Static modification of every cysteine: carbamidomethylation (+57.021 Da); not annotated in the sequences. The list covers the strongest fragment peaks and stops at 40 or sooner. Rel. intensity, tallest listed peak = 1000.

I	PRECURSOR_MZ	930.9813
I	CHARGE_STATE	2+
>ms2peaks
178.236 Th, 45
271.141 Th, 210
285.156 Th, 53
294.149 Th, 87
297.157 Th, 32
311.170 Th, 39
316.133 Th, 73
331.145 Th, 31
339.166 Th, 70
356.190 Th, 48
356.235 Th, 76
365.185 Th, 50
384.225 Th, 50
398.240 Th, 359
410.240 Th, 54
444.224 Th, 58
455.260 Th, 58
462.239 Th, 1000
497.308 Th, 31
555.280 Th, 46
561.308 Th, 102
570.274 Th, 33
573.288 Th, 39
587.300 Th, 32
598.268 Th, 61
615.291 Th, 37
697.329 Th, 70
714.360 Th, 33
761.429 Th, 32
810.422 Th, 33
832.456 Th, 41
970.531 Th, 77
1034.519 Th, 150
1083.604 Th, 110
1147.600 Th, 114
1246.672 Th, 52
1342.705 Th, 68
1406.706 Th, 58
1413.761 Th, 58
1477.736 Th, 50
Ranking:
* VGNLACVISDASLVPAM[Oxidation]K (99%)
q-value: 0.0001; Source protein: Aspartate aminotransferase (LOC113492937, A0A7E5VE02); Location: 261-278; Taxon: Trichoplusia ni
Peak labels: y2 294.15, y3 365.19, y4 462.24, y5 561.31, y7 761.43, y8 832.46, y10 1034.52, y11 1147.60, y12 1246.67, y13 1406.71, y14 1477.74, b3 271.14, b4 384.23, b5 455.26, b6 615.29, b7 714.36, y4-CH4SO 398.24, y5-CH4SO 497.31, y11-CH4SO 1083.60, y13-CH4SO 1342.71, b6-NH3 598.27, b7-NH3 697.33, b8-NH3 810.42, a6 587.30, int. GNL 285.16, int. PAM[Oxidation] 316.13, int. ACV 331.15, int. GNLA 356.19

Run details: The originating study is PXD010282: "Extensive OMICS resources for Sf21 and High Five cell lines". The study covers Spodoptera frugiperda and Trichoplusia ni. Sample conditions: strain: High Five; material: cells; extract: tryptic peptides, high pH reversed-phase prefractionated; method: MaxQuant Andromeda peak list, HCD FTMS. The digest was prepared with trypsin. Processing: isotope clusters collapsed and converted to charge 1; other peaks left as measured.